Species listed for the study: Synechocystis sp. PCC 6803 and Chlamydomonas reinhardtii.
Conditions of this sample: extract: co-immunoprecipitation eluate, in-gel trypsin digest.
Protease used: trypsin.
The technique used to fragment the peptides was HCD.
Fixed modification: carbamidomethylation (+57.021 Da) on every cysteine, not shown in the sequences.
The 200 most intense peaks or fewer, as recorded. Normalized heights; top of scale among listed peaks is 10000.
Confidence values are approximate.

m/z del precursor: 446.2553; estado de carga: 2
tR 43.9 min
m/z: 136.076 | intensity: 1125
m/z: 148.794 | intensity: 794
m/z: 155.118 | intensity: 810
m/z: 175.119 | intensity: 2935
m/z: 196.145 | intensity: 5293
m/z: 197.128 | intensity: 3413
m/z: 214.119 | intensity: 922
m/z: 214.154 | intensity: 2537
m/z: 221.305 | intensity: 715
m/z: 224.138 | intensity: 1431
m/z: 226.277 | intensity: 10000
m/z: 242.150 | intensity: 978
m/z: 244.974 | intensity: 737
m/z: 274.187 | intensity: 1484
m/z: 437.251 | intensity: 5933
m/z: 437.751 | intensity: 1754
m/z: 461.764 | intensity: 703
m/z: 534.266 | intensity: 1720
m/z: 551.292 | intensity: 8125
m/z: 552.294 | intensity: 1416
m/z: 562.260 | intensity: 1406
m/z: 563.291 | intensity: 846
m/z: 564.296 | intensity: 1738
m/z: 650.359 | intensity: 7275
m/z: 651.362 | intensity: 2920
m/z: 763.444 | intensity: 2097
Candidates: {"QLVNYVR": "near certain"}
Mods: none; Formula: C40H66N12O11; Precursor error: -1.5 ppm; Share of listed intensity explained: 59%; Bond coverage: 6 of 6; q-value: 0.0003; Species: Chlamydomonas reinhardtii; Neutral mass: 890.496 Da; Order not shown by the fragments: none
Interpreted peaks:
| m/z | ion |
|---|---|
| 551.29 | y(4) |
| 650.36 | y(5) |
| 437.25 | y(3) |
| 175.12 | y(1) |
| 651.36 | y(5) iso1 |
| 214.15 | a(2) |
| 763.44 | y(6) |
| 534.27 | y(4)-NH3 |
| 274.19 | y(2) |
| 224.14 | b(2)-H2O |
| 552.29 | y(4) iso1 |
| 136.08 | immonium Y |
| 242.15 | b(2) |
| 214.12 | internal VN |